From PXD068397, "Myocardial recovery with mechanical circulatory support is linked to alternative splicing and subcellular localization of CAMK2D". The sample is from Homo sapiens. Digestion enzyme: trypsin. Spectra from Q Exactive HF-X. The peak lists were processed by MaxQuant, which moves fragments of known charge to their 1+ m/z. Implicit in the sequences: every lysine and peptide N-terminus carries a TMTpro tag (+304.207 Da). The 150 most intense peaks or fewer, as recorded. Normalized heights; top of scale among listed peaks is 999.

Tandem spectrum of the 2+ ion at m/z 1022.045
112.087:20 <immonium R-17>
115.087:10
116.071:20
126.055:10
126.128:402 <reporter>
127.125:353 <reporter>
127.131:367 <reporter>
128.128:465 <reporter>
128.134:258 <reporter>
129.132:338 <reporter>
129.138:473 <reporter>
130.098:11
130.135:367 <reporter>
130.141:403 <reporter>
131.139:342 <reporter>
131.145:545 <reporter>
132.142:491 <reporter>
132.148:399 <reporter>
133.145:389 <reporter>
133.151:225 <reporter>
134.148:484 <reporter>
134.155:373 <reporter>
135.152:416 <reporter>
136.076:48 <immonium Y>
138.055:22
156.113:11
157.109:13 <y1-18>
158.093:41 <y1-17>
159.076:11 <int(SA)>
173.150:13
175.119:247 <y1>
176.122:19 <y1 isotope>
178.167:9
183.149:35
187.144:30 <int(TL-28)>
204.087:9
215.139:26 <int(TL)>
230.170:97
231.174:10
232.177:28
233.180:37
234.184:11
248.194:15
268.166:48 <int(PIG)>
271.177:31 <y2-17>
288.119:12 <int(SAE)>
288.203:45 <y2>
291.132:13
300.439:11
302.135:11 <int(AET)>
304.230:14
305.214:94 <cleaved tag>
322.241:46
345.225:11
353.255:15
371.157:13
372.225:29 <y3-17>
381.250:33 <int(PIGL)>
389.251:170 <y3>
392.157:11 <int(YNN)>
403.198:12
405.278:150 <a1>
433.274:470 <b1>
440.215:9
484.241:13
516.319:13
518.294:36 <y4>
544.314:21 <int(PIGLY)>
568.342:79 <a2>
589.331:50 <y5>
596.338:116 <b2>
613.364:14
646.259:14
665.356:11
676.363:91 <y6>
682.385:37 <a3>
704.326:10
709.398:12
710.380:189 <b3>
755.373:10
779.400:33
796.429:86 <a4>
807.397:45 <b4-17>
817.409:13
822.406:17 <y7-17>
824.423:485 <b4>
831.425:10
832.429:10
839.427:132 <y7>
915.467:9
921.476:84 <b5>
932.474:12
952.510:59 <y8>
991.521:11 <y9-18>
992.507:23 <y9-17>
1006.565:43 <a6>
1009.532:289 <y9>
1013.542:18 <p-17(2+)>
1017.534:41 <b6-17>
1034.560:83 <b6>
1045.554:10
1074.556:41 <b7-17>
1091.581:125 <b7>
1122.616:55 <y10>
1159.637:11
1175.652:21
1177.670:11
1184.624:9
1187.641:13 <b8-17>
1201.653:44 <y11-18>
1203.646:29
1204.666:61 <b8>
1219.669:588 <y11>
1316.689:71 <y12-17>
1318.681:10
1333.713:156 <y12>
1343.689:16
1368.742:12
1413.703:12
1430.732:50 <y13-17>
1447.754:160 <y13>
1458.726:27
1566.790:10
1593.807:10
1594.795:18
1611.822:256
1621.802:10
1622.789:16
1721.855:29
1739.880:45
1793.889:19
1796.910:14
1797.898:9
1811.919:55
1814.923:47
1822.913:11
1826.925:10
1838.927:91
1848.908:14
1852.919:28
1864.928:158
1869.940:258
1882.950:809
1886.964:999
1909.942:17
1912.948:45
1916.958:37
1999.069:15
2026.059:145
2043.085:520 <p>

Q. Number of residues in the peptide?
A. Number of residues: 15.

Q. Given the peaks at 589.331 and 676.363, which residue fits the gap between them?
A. The match is serine (S): gap 87.032, residue mass 87.032.

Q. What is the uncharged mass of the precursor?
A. With 1.00728 as the proton mass, (m/z − 1.00728) × 2 = 2042.075 Da.

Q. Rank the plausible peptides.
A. QYNNPIGLYSAETLR (prob. 99%)

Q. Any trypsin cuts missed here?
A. No missed sites.

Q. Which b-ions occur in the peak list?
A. b1, b2, b3, b4, b5, b6, b7 and b8.

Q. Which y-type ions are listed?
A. y1, y2, y3, y4, y5, y6, y7, y8, y9, y10, y11, y12 and y13.

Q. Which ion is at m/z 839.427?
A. The signal at m/z 839.427 corresponds to y7, namely the last 7 residues (YSAETLR), charge 1+.